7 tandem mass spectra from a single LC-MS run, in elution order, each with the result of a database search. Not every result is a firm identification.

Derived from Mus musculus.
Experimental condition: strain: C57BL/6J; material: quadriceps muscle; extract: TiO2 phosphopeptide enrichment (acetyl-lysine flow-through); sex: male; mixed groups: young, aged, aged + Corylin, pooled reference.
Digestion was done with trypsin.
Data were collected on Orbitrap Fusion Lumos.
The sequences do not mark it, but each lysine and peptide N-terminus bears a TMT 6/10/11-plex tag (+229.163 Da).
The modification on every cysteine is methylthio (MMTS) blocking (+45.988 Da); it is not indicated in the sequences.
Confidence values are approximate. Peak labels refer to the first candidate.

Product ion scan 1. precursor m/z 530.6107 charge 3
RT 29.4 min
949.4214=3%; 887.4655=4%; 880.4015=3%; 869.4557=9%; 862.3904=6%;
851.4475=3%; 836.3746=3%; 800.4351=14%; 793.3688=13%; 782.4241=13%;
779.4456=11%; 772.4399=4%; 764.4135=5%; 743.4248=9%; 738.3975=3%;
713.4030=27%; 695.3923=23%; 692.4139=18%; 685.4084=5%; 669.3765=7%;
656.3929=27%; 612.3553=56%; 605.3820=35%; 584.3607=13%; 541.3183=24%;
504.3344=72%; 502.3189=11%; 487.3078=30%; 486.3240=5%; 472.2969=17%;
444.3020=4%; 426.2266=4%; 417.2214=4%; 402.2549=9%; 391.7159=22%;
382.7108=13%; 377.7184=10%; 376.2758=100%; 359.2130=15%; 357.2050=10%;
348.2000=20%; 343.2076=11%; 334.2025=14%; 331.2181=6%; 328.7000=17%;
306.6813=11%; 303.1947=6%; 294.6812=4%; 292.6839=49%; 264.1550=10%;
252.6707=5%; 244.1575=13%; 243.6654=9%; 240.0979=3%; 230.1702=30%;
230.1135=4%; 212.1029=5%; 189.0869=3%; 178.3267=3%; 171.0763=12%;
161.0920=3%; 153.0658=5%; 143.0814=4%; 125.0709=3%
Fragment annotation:
- y1 +K, 376.2758
- y2 +Q, 504.3344
- y2 2+, 252.6707
- y3 +T, 605.3820
- y3 2+, 303.1947
- y4 +S, 692.4139
- y5 +S, 779.4456
- b1 +E, 359.2130
- b2 +L, 472.2969
- y2-H2O, 486.3240
- y2-NH3, 487.3078
- y2-NH3 2+, 244.1575
- y3-NH3 2+, 294.6812
- b3-H3PO4, 541.3183
- b4-H3PO4, 612.3553
- b5-H3PO4, 713.4030
- b5-H2O, 793.3688
- b6-H3PO4, 800.4351
- b6-H2O, 880.4015
- b7-H3PO4, 887.4655
- a1, 331.2181
- a2, 444.3020
- internal TS-CO, 161.0920
- internal TS-H2O, 171.0763
- internal TS, 189.0869
- internal TQ-H2O, 212.1029
- internal TQ, 230.1135
- intact tag, 230.1702
Candidate: ELS(ph)ATSSTQK (firm)

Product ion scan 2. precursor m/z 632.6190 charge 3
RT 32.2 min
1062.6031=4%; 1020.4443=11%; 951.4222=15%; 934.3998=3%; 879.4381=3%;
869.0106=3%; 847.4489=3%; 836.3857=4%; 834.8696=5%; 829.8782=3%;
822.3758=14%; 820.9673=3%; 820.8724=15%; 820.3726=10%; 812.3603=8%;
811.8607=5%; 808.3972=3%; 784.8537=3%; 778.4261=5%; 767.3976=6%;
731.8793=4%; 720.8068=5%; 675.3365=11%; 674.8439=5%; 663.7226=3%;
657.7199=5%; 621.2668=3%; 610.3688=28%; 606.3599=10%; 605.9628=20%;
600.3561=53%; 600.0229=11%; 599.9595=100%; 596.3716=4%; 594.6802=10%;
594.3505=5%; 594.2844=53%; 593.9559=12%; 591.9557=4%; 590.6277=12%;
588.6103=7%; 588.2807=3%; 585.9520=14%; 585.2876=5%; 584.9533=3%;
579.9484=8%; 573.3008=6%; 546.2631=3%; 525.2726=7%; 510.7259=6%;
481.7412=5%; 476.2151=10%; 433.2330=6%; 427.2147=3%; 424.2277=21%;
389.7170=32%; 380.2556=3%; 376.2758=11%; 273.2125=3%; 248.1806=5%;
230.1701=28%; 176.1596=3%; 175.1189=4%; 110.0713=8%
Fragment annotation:
- y1 +K, 376.2758
- y2 +C, 525.2726
- y4 +PR, 778.4261
- y4 2+, 389.7170
- b6, 951.4222
- b6 2+, 476.2151
- y5-H3PO4, 847.4489
- y5-H3PO4 2+, 424.2277
- y6-H3PO4 2+, 481.7412
- y7-H3PO4 2+, 546.2631
- b6-NH3, 934.3998
- b7-H3PO4, 1020.4443
- b7-H3PO4 2+, 510.7259
- prec-H3PO4 3+, 599.9595
- intact tag, 230.1701
Candidate: CATREDS(ph)PRCK (firm)

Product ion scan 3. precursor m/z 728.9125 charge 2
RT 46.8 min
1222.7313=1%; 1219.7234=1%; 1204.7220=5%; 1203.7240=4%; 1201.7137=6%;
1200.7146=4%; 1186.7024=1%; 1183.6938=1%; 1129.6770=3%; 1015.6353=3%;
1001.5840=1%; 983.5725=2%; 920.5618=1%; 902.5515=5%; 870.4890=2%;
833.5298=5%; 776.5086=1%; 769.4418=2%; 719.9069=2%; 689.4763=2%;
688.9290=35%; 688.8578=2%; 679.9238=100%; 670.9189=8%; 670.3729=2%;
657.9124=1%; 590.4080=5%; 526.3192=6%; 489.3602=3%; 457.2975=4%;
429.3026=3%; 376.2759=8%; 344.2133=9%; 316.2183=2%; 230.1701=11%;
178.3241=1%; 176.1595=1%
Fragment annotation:
- y1 +K, 376.2759
- y2 +L, 489.3602
- y3 +T, 590.4080
- y4 +V, 689.4763
- y5 +S, 776.5086
- y6 +G, 833.5298
- b1 +N, 344.2133
- b2 +I, 457.2975
- y7-H3PO4, 902.5515
- y8-H3PO4, 1015.6353
- b3-H3PO4, 526.3192
- b5-H3PO4, 670.3729
- b6-H3PO4, 769.4418
- b7-H3PO4, 870.4890
- b8-H3PO4, 983.5725
- a1, 316.2183
- a2, 429.3026
- prec-H3PO4 2+, 679.9238
- prec-H2O 2+, 719.9069
- intact tag, 230.1701
Candidate: NIS(ph)GSVTLK (firm)

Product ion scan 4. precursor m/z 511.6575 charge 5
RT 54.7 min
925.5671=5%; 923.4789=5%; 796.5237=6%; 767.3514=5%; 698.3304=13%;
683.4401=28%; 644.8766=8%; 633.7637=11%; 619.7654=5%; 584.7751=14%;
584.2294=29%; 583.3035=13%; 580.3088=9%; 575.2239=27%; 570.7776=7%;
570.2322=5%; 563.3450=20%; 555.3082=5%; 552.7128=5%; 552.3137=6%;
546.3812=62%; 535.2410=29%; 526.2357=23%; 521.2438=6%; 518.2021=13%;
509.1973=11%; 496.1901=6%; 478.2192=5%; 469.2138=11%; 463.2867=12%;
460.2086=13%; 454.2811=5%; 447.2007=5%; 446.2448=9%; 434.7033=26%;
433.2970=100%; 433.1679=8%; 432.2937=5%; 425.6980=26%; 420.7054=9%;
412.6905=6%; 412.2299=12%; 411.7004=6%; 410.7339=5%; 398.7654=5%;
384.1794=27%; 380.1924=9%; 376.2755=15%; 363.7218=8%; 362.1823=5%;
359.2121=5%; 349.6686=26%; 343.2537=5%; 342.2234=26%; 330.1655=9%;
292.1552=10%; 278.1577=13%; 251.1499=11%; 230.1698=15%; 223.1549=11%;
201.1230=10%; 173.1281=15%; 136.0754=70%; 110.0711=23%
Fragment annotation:
- y1 +K, 376.2755
- y2 +G, 433.2970
- y3 +I, 546.3812
- y4 +H, 683.4401
- y4 2+, 342.2234
- y5 +L, 796.5237
- y5 2+, 398.7654
- y6 +E, 925.5671
- y6 2+, 463.2867
- y8 2+ +TV, 563.3450
- y9 2+ +Y, 644.8766
- b1 +E, 359.2121
- b2 +S, 446.2448
- b3 +H, 583.3035
- b3 2+, 292.1552
- b4 +D, 698.3304
- b4 2+, 349.6686
- b5 2+ +S(ph), 433.1679
- b8 2+ +TSN, 584.2294
- b9 2+ +V, 633.7637
- y6-H2O 2+, 454.2811
- b5-H3PO4, 767.3514
- b5-H3PO4 2+, 384.1794
- b6-H3PO4 2+, 434.7033
- b7-H3PO4 2+, 478.2192
- b7-H2O 2+, 518.2021
- b8-H3PO4 2+, 535.2410
- b8-H2O 2+, 575.2239
- b9-H3PO4 2+, 584.7751
- a3, 555.3082
- internal TV-CO, 173.1281
- internal TV, 201.1230
- internal LH-CO, 223.1549
- internal LH, 251.1499
- internal TVE, 330.1655
- internal ELH-H2O, 362.1823
- internal ELH, 380.1924
- H immonium, 110.0711
- Y immonium, 136.0754
- intact tag, 230.1698
Candidate: ESHDS(ph)TSNVYTVELHIGK (good)

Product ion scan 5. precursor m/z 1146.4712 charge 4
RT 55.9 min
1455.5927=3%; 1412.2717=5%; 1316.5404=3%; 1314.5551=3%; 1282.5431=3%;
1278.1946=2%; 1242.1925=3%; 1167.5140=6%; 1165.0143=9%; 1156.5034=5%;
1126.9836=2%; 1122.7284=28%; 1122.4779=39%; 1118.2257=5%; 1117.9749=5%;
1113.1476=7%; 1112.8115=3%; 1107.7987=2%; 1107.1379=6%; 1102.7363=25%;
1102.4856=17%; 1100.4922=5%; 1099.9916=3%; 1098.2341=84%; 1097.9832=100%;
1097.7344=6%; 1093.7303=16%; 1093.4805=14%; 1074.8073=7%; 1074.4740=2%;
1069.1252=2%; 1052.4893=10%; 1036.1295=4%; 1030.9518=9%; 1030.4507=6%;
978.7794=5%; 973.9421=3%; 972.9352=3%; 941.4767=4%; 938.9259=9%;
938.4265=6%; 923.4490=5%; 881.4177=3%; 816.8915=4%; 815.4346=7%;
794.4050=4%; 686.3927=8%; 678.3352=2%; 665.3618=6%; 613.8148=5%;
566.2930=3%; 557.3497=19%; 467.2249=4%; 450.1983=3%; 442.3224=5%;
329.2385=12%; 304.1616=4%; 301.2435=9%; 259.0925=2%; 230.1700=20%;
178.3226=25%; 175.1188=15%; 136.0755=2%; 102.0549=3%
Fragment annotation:
- y1 +R, 175.1188
- y2 +E, 304.1616
- y3 +Y, 467.2249
- y4 +V, 566.2930
- y5 +V, 665.3618
- y6 +E, 794.4050
- y7 +E, 923.4490
- y8 +E, 1052.4893
- y9 +D, 1167.5140
- y10 +D, 1282.5431
- y16 2+, 1099.9916
- b1 +V, 329.2385
- b2 +L, 442.3224
- b3 +D, 557.3497
- b4 +E, 686.3927
- b5 +E, 815.4346
- y3-NH3, 450.1983
- b7-H3PO4, 941.4767
- b9-H3PO4 2+, 613.8148
- b10-H3PO4 2+, 678.3352
- b14-H3PO4 2+, 938.4265
- a1, 301.2435
- E immonium, 102.0549
- Y immonium, 136.0755
- intact tag, 230.1700
- b14-H3PO4 2+ isotope, 938.9259
- y16 2+ isotope, 1100.4922
Candidate: VLDEEGS(ph)EREFEEDS(ph)DEKEEEGDDDEEEVVYER (firm)

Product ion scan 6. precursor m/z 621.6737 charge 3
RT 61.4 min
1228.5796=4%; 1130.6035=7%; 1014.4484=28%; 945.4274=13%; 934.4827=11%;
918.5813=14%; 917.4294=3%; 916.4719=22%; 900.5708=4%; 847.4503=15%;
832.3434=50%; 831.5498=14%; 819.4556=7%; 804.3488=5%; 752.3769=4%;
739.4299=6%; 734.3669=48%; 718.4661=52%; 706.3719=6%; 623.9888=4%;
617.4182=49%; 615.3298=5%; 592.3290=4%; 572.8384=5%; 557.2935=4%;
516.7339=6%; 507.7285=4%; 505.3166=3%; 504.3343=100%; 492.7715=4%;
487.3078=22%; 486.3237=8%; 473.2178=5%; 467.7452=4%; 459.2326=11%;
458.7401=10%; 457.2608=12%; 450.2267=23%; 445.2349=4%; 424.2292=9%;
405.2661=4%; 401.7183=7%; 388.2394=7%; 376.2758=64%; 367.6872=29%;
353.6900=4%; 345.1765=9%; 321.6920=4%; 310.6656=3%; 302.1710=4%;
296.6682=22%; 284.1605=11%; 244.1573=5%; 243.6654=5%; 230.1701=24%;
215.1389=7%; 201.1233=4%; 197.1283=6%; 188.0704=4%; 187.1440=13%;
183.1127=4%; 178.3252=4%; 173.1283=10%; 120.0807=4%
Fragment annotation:
- y1 +K, 376.2758
- y2 +Q, 504.3343
- y3 +L, 617.4182
- y4 +T, 718.4661
- y5 +L, 831.5498
- y6 +S, 918.5813
- b2 +SA, 388.2394
- b5 +S(ph)YN, 832.3434
- b6 +L, 945.4274
- y2-H2O, 486.3237
- y2-NH3, 487.3078
- y2-NH3 2+, 244.1573
- y6-H2O, 900.5708
- b3-H3PO4, 457.2608
- b5-H3PO4, 734.3669
- b6-H3PO4, 847.4503
- b7-H3PO4, 934.4827
- b7-H2O, 1014.4484
- b9-H2O, 1228.5796
- a5, 804.3488
- a6, 917.4294
- internal LS-CO, 173.1283
- internal LS-H2O, 183.1127
- internal LT-CO, 187.1440
- internal LT-H2O, 197.1283
- internal LS, 201.1233
- internal LT, 215.1389
- internal SLT-H2O, 284.1605
- internal SLT, 302.1710
- intact tag, 230.1701
Candidate: SAS(ph)YNLSLTLQK (good)

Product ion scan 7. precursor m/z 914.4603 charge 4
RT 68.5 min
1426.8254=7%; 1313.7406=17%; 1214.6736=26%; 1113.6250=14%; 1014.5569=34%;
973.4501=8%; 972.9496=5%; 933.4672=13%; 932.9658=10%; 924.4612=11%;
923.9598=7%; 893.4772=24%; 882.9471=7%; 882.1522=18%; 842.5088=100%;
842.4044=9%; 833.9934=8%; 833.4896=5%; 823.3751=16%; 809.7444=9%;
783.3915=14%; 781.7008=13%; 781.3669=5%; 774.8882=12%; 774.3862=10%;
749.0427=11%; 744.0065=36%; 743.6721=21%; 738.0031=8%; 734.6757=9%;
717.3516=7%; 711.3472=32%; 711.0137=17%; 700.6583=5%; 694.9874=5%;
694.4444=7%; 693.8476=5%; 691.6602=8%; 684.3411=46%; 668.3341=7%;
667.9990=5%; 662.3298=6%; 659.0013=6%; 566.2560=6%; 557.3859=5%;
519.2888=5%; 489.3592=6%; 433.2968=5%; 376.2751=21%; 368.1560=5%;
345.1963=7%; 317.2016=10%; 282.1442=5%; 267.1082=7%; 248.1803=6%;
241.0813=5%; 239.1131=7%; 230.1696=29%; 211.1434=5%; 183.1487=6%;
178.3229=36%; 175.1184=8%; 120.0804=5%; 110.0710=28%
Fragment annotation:
- y1 +R, 175.1184
- y5, 519.2888
- y8 +PLL, 842.5088
- y10 +GD, 1014.5569
- y11 +V, 1113.6250
- y12 +T, 1214.6736
- y13 +V, 1313.7406
- y14 +I, 1426.8254
- b1 +S, 317.2016
- b18 3+, 700.6583
- b19 3+ +E, 743.6721
- b20 3+ +I, 781.3669
- b12-H3PO4 2+, 684.3411
- b14-H3PO4 2+, 783.3915
- b14-H2O 2+, 823.3751
- b17-H3PO4 2+, 932.9658
- b17-H2O 2+, 972.9496
- internal PL-CO, 183.1487
- internal PL, 211.1434
- internal TH, 239.1131
- internal HE, 267.1082
- internal THE, 368.1560
- internal PTTHE, 566.2560
- H immonium, 110.0710
- intact tag, 230.1696
- b19 3+ isotope, 744.0065
- b20 3+ isotope, 781.7008
- b17-H3PO4 2+ isotope, 933.4672
- b17-H2O 2+ isotope, 973.4501
Candidate: SPGCRPLPSAGS(ph)PTPTTHEIVTVGDPLLSSGLR (fair); else S(ph)PGCRPLPSAGSPTPTTHEIVTVGDPLLSSGLR (speculative); else SPGCRPLPS(ph)AGSPTPTTHEIVTVGDPLLSSGLR (speculative)
Same sequence; the site is what is uncertain.